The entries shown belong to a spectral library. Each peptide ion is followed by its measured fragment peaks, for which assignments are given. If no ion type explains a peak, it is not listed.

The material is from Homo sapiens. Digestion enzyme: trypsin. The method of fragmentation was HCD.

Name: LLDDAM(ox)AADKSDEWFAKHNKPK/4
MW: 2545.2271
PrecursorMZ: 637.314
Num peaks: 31
120.081 12 immonium F
129.102 17 y1-18
159.092 16 immonium W
199.180 100 a2
200.139 8 int(AK)
226.154 9 y2-18
227.175 30 b2
231.061 12 int(DD)
244.165 40 y2
302.098 16 int(DDA)
344.144 9 int(LDD)
449.132 10 int(DDAM(ox))
485.285 7 y8^2
578.324 8 y9^2
623.360 20 y5
697.346 11 y18^3
735.684 11 y19^3
743.872 10 y12^2
751.456 11 y6
768.361 17 b20^3
774.028 71 y20^3
807.919 9 y13^2
808.425 12 y13^2+i
811.720 21 y21^3
812.055 35 y21^3+i
822.491 14 y7
865.432 14 y14^2
900.951 20 y15^2
901.459 25 y15^2+i
936.470 34 y16^2
969.566 9 y8
Confidence in the match: 99%

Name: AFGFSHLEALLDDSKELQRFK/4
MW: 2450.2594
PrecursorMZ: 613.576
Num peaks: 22
102.055 8 immonium E
110.071 7 immonium H
120.081 100 immonium F
129.102 11 y1-18
177.102 21 int(FG-28)
191.118 45 a2
199.180 10 int(LL-28)
201.125 6 int(LD-28)
205.097 11 int(FG)
219.113 12 b2
227.176 7 int(LL)
229.117 5 int(LD)
518.304 9 y8^2
633.332 5 y10^2
648.018 7 y16^3
677.030 8 y17^3
689.870 7 y11^2
745.058 51 y19^3
794.079 11 y20^3
820.473 8 y6
846.453 12 y14^2
902.999 13 y15^2
Confidence in the match: 99%